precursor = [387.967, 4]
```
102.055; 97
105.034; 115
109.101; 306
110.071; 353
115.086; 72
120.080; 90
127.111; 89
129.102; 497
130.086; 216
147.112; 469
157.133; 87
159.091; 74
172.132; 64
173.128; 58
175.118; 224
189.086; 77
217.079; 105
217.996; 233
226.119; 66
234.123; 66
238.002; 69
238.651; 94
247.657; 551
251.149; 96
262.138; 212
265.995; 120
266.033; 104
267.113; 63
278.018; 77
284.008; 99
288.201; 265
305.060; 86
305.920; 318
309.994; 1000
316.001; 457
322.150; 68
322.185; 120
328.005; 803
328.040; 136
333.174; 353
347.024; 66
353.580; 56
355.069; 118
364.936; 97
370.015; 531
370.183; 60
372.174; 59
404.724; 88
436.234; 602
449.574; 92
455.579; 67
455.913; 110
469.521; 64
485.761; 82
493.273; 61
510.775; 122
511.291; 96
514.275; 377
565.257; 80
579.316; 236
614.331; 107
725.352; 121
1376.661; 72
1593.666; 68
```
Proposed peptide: ALHSLGVGREPVADK
Posterior probability: 99%
Calculated mass: 1547.8420 Da; Intensity explained: 36%; Measured neutral mass: 1547.839 Da
Annotation:
ion	m/z
y1 +K	147.112
y2 +D	262.138
y3 +A	333.174
y8²⁺	436.234
y9²⁺ +V	485.761
y10²⁺ +G	514.275
y12²⁺ +SL	614.331
y13³⁺ +H	455.579
y14³⁺ +L	493.273
b3 +ALH	322.185
b6 +SLG	579.316
b10²⁺	510.775
y1-H2O	129.102
y1-NH3	130.086
y5-H2O	511.291
a2	157.133
immonium E	102.055
immonium H	110.071
y13³⁺+i	455.913

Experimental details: Derived from Homo sapiens. Sample conditions: material: colorectal tissue, microdissected cells (FFPE); clinical group: cancer. Proteins were subjected to digestion with trypsin. Which fragmentation method? HCD.